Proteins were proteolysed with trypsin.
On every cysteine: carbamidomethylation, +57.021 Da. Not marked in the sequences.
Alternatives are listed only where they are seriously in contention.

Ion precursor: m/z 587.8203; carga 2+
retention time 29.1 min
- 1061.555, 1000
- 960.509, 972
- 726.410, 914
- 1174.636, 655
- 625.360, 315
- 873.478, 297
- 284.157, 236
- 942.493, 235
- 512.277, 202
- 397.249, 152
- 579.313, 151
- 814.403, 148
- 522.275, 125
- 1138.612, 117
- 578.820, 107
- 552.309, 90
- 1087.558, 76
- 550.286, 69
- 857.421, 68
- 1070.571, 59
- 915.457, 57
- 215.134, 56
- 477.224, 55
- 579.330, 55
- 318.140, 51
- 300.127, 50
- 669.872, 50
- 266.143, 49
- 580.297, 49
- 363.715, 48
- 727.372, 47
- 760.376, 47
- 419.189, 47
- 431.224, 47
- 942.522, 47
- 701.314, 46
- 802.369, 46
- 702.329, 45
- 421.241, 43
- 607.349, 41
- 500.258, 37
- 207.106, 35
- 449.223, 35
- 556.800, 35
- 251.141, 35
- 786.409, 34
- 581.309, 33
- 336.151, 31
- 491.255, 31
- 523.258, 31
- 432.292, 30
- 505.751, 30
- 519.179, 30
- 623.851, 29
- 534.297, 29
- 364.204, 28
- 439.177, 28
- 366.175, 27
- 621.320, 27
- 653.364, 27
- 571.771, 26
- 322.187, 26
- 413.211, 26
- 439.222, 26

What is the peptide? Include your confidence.
ITSFTIDHIK
Match probability: 99%
Next best: none

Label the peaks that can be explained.
215.134 (b(2)); 284.157 (b(3)-H2O); 336.151 (TSF internal); 363.715 (y(6)++); 366.175 (IDH internal); 397.249 (y(3)); 431.224 (b(4)-H2O); 449.223 (b(8)-H2O++); 512.277 (y(4)); 522.275 (y(9)-H2O++); 550.286 (b(5)); 578.820 (parent-H2O++); 579.313 (parent-NH3++); 607.349 (y(5)-H2O); 625.360 (y(5)); 726.410 (y(6)); 760.376 (b(7)-H2O); 873.478 (y(7)); 915.457 (b(8)); 942.493 (y(8)-H2O); 960.509 (y(8)); 1061.555 (y(9)); 1174.636 (parent)

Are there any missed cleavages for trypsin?
The peptide contains none.

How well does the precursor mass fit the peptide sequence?
The mass error is -11.3 ppm, as the calculated m/z is 587.8270.

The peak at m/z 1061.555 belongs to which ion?
Peak m/z 1061.555 -> y(9): the last 9 residues (TSFTIDHIK), charge 1+.

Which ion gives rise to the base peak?
Identity of m/z 1061.555: y(9) - the last 9 residues (TSFTIDHIK), charge 1+.